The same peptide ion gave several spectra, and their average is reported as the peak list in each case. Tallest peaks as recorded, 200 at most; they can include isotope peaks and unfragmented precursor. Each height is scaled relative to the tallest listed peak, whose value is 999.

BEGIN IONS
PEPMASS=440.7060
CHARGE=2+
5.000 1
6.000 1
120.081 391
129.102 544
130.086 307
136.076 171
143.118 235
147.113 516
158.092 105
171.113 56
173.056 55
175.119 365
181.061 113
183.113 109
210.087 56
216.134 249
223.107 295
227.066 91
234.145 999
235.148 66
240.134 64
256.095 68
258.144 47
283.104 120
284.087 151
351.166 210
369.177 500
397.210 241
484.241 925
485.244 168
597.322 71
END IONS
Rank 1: Q[-17.0265]N[+0.9840]GISYSK
Match confidence: firm
Modifications: cyclisation to pyroglutamate on Q1 and deamidation on N2
Formula: C38H57N9O15
Matched intensity: 69%
Cleavages seen: 6 of 7
Protein match: Large ribosomal subunit protein bL20 (rplT, P0A7L3)
Species: Escherichia coli
Order not fixed by the main ion series: Q1-N2
Annotation: y(1)+ at 147.113, y(2)+ at 234.145, y(3)+ at 397.210, y(4)+ at 484.241, y(5)+ at 597.322, b(2)+ at 227.066, b(3)+ at 284.087, y(1)-H2O+ at 129.102, y(1)-NH3+ at 130.086, y(2)-H2O+ at 216.134, a(3)+ at 256.095, internal GI-CO at 143.118, internal GI at 171.113, internal N[+0.9840]G at 173.056, internal GIS-H2O at 240.134, internal GIS at 258.144, immonium Y at 136.076, y(2)+ isotope at 235.148, y(4)+ isotope at 485.244

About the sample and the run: Source organism: Escherichia coli. The spectra were recorded with HCD fragmentation.